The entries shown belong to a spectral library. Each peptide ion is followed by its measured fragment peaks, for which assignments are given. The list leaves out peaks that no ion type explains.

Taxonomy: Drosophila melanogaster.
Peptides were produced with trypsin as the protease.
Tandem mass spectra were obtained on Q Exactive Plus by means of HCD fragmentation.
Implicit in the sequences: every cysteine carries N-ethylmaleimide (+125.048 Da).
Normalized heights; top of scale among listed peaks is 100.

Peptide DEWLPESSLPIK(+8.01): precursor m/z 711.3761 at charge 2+
102.055 : 4 (Imm-E)
137.117 : 14 (y1-H2O)
155.127 : 11 (y1)
159.092 : 73 (Imm-W)
173.129 : 6 (internal-SL-CO)
183.149 : 4 (internal-LP-CO)
201.123 : 5 (internal-SL)
211.144 : 4 (internal-LP)
217.082 : 6 (a2)
245.077 : 19 (b2)
272.175 : 8 (internal-WL-CO)
300.171 : 3 (internal-WL)
365.264 : 18 (y3)
431.157 : 50 (b3)
439.758 : 12 (y8++)
544.240 : 8 (b4)
652.415 : 4 (y6)
878.508 : 100 (y8)
991.591 : 13 (y9)
1177.679 : 4 (y10)
Confidence: 99%

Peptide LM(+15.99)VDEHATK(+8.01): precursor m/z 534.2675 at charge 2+
74.061 : 20 (Imm-T)
84.045 : 20 (Imm-E-H2O)
86.097 : 100 (Imm-L/I)
88.040 : 7 (Imm-D)
102.056 : 17 (Imm-E)
110.072 : 28 (Imm-H)
137.117 : 20 (y1-H2O)
155.127 : 23 (y1)
197.129 : 27 (b2-CH4SO)
256.175 : 18 (y2)
261.127 : 61 (b2)
327.212 : 9 (y3)
445.727 : 19 (y8-CH4SO++)
464.271 : 11 (y4)
477.726 : 42 (y8++)
502.270 : 71 (prec-CH4SO++)
525.265 : 9 (prec-H2O++)
593.313 : 15 (y5)
708.341 : 34 (y6)
789.396 : 8 (y7-H2O)
807.409 : 94 (y7)
890.444 : 7 (y8-CH4SO)
954.446 : 13 (y8)
Confidence: 99%

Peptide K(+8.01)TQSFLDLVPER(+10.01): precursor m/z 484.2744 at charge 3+
120.081 : 22 (Imm-F)
185.128 : 25 (y1)
185.165 : 4 (internal-LV-CO)
201.124 : 5 (internal-LD-CO)
206.115 : 18 (y3++)
213.160 : 3 (internal-LV)
227.103 : 2 (internal-PE)
229.119 : 8 (internal-LD)
255.650 : 3 (y4++)
314.170 : 4 (y2)
366.223 : 3 (b3)
411.223 : 100 (y3)
414.721 : 2 (b7++)
453.256 : 3 (b4)
510.292 : 18 (y4)
582.315 : 2 (b5-H2O)
600.324 : 12 (b5)
623.376 : 9 (y5)
713.408 : 5 (b6)
738.403 : 12 (y6)
810.424 : 3 (b7-H2O)
828.435 : 31 (b7)
941.519 : 22 (b8)
Confidence: 99%